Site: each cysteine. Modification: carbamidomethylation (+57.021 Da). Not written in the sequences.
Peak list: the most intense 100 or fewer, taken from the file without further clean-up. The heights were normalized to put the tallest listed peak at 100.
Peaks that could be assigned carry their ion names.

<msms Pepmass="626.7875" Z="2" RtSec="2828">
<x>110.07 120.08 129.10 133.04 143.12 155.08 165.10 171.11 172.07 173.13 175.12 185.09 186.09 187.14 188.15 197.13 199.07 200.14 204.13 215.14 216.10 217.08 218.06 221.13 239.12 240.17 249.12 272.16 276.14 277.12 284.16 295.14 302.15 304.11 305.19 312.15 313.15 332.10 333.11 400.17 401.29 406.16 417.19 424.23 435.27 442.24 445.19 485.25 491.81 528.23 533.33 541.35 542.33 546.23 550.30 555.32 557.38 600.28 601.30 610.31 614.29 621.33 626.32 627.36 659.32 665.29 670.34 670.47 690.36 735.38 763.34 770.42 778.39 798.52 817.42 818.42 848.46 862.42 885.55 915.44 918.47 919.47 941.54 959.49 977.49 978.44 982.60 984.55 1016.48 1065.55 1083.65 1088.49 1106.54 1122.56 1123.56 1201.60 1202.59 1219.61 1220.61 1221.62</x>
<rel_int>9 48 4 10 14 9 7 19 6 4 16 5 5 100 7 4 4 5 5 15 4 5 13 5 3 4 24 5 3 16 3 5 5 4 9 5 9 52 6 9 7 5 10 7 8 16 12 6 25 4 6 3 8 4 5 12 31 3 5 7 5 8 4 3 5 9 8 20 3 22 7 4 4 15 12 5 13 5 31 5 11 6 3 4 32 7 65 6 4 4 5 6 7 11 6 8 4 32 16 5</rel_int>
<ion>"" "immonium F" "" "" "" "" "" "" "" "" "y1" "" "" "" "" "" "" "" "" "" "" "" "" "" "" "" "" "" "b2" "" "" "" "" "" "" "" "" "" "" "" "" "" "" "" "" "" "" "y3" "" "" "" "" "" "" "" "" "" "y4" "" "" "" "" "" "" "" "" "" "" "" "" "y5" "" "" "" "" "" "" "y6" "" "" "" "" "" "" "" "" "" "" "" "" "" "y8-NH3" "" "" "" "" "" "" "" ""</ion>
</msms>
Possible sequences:
1. FQDVYDYFR (90%)
Monoisotopic mass: 1251.5560 Da | Explained intensity: 9% | Backbone bonds with an ion: 6 of 8 | Protein: Protein farnesyltransferase/geranylgeranyltransferase type-1 subunit alpha (FNTA, P29702) | Protein positions: 92-100 | Taxon: Bos taurus | Measured neutral mass: 1251.560 Da | Residues the ladder does not order: F1-Q2, Y7-F8
Another precursor seems to contribute: FEELNADLFR, 2+, precursor 627.31. Ions: 277.12: b2 | 406.16: b3 | 435.27: y3 | 550.30: y4 | 621.33: y5 | 735.38: y6 | 848.46: y7 | 1106.54: y9

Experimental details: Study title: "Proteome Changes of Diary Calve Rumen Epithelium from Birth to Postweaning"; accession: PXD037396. Origin (species): Bos taurus. The sample: strain: Holstein; material: rumen epithelium. The proteins had been digested by trypsin. Which instrument and fragmentation? Q Exactive HF and HCD.